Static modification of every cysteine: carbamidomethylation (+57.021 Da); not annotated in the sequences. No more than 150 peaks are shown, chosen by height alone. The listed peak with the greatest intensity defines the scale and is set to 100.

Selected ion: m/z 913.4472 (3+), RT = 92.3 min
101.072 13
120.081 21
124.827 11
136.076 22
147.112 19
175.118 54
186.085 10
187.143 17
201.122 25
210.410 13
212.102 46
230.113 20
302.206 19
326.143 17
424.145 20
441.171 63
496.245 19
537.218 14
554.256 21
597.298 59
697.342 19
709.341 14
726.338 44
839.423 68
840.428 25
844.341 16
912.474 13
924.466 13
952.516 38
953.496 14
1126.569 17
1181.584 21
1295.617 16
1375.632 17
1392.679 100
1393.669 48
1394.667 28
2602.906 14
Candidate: LTDGFTDELASPVPNNDILETSYAR
P(correct): 90%
Alternative assignments: none found
Modifications: none; Chemical formula: C119H184N30O44; Error: +4.2 ppm; Bonds covered: 9 of 24; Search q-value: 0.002; Protein: SUF system FeS cluster assembly SufBD core domain-containing protein (PTTT1_LOCUS32182, A0A8J9X561); Residues: 266-290; Measured neutral mass: 2737.320 Da; Residues whose order the peaks leave open: L1-V13, N16-D17, S22-A24
Labelled peaks:
| m/z | ion |
|---|---|
| 120.08 | F immonium |
| 136.08 | Y immonium |
| 175.12 | y1 |
| 187.14 | a2 |
| 212.10 | int PN |
| 326.14 | int PNN |
| 441.17 | int PNND |
| 496.25 | y4 |
| 554.26 | int PNNDI |
| 597.30 | y5 |
| 726.34 | y6 |
| 839.42 | y7 |
| 840.43 | y7 iso1 |
| 952.52 | y8 |
| 1181.58 | y10 |
| 1295.62 | y11 |
| 1375.63 | y12-NH3 |
| 1392.68 | y12 |

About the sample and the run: Organism(s): Phaeodactylum tricornutum. Recorded for this sample: strain: Pt1 CCMP2561; material: cells; time: 7 days. The sample was digested using trypsin. Instrument and fragmentation method: Q Exactive HF, HCD.